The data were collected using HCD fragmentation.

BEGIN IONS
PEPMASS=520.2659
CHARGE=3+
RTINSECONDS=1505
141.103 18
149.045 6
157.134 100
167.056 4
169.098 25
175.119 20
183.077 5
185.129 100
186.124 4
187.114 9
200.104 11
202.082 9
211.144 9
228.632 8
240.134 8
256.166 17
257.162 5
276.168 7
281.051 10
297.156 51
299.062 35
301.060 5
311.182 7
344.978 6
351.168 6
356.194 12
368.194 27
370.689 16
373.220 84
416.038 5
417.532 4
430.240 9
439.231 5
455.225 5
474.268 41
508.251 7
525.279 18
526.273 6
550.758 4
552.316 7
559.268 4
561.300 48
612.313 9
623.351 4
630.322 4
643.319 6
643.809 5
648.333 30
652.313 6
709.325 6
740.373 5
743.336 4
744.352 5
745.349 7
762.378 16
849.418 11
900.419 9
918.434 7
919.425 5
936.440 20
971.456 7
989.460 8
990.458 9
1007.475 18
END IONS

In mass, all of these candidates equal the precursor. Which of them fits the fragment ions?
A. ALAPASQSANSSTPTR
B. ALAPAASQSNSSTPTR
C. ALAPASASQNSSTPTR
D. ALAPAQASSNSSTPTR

Answer: D

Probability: 99%
Fragment ions: 175.119 y1 +R, 276.168 y2 +T, 373.220 y3 +P, 187.114 y3(2+), 474.268 y4 +T, 561.300 y5 +S, 648.333 y6 +S, 762.378 y7 +N, 936.440 y9 +SS, 1007.475 y10 +A, 652.313 y13(2+) +PAQ, 185.129 b2 +AL, 256.166 b3 +A, 552.316 b6 +PAQ, 623.351 b7 +A, 356.194 y3-NH3, 228.632 y4-H2O(2+), 630.322 y6-H2O, 745.349 y7-NH3, 918.434 y9-H2O, 989.460 y10-H2O, 990.458 y10-NH3, 559.268 y11-H2O(2+), 643.809 y13-NH3(2+), 157.134 a2, 141.103 internal-AP-CO, 169.098 internal-AP, 200.104 internal-AQ, 202.082 internal-SN, 240.134 internal-APA, 297.156 internal-PAQ, 368.194 internal-APAQ, 455.225 internal-PAQAS